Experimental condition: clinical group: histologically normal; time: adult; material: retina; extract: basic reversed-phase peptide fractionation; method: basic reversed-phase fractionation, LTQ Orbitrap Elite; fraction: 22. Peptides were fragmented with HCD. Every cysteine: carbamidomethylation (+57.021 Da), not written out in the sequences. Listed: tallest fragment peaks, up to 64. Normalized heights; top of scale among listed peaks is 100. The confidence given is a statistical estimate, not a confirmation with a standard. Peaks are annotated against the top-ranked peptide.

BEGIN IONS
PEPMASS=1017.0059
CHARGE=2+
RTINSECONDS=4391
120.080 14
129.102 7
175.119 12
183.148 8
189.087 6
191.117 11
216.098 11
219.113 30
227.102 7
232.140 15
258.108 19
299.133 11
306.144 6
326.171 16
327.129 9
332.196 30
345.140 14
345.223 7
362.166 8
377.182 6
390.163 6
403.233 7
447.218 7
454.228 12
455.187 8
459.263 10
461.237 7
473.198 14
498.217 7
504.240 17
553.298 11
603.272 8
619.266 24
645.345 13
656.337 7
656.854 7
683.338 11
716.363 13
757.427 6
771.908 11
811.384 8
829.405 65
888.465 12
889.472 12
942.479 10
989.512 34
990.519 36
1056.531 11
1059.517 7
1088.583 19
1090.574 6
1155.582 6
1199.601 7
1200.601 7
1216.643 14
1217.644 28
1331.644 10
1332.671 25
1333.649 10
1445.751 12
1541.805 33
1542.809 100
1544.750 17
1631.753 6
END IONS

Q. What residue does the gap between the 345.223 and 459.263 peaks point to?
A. A residue mass of 114.043, that of asparagine (N), matches the observed gap of 114.040.

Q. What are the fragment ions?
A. y1 +R 175.119; y2 +G 232.140; y3 +L 345.223; y4 +N 459.263; y5 +W 645.345; y8 +GSV 888.465; y9 +T 989.512; y10 +V 1088.583; y11 +Q(deam) 1217.644; y12 +D 1332.671; y13 +L 1445.751; y14 +P 1542.809; y14++ 771.908; y11-H2O 1199.601; y11-NH3 1200.601; b3-H2O 258.108; b4-H2O 345.140; b5-H2O 473.198; b7-H2O 683.338; int(PLD) 326.171; int(QPLD) 454.228; y8 isotope 889.472; y9 isotope 990.519

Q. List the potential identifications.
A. SSTSQPLDQ(deam)VTGSVWNLGR
Reliability: 0.85
Could also be: SSTSQPLDQVTGSVWNLGR at M+1 0.05
The 1 Da shift has two readings: isotope or deamidation.

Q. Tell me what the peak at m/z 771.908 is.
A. m/z 771.908 is assigned as y14++, that is, the last 14 residues (PLDQVTGSVWNLGR), charge 2+.

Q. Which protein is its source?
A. Methylmalonyl-CoA epimerase, mitochondrial (MCEE, Q96PE7), residues 29 to 47.